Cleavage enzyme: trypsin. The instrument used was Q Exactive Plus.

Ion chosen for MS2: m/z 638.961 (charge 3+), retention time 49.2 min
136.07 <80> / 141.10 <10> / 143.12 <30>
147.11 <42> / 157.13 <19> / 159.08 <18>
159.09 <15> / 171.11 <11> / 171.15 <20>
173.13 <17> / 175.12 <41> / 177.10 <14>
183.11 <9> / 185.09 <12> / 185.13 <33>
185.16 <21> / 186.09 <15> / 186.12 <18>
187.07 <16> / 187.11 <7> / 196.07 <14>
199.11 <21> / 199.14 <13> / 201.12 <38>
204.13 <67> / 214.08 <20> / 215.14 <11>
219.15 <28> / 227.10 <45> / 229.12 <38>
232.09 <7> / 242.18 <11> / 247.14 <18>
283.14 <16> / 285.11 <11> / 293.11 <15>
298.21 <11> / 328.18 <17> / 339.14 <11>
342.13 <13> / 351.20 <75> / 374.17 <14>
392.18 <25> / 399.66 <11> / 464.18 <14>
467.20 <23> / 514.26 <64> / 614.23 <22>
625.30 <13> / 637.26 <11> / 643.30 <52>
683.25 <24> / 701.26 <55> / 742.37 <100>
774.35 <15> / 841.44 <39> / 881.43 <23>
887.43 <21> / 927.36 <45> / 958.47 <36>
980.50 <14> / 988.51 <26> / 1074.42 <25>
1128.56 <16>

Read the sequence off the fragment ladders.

Precursor: m/z 638.961; charge: 3+; neutral mass: 1913.861 Da.

The y ions, taken from the C-terminus, build up from water plus a proton (19.018):
y1 147.11: +128.09 = K
y2 204.13: +57.02 = G
y3 351.20: +147.07 = F
y4 514.26: +163.06 = Y
y5 643.30: +129.04 = E
y6 742.37: +99.07 = V
y7 841.44: +99.07 = V
y8 988.51: +147.07 = F
Delta mass, final y ion to intact peptide (MH+): 926.36 = a gap that this step does not resolve

Start at 1.007 (a proton) and follow the b series from the N-terminus:
b? 339.14: +338.13 = a gap that this step does not resolve
b? 467.20: +128.06 = Q
b? 614.23: +147.03 = M(+15.99)
b? 701.26: +87.03 = S
b? 927.36: +226.10 = a gap consistent with E + P
b? 1074.42: +147.06 = F

What the steps support is (338.13 Da)QM[+15.9949]S(226.10 Da)FVVEYFGK; they leave the rest open.

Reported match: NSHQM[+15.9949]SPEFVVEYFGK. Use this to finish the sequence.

338.13: NSH, 338.134 by calculation
226.10: PE, 226.095 by calculation
The peptide's calculated mass is 1913.862 Da.

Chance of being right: 99%
Labelled peaks: 742.37 (y6), 136.07 (Imm-Y), 351.20 (y3), 204.13 (y2), 514.26 (y4), 701.26 (b6), 643.30 (y5), 927.36 (b8), 227.10 (int PE), 147.11 (y1), 841.44 (y7), 229.12 (int VE), 201.12 (int VE-28), 219.15 (int FV-28), 988.51 (y8), 1074.42 (b9), 392.18 (int VEY), 683.25 (b6-18), 467.20 (b4), 614.23 (b5), 199.11 (int PE-28), 171.15 (int VV-28), 186.12 (y2-18), 247.14 (int FV), 328.18 (int VVE), 293.11 (int EY), 374.17 (int PEF), 464.18 (b8^2), 199.14 (int VV), 625.30 (y5-18), 342.13 (b6-18^2), 185.09 (int SP), 339.14 (b3), 637.26 (b6-64), 399.66 (b7^2), 187.11 (y2-17)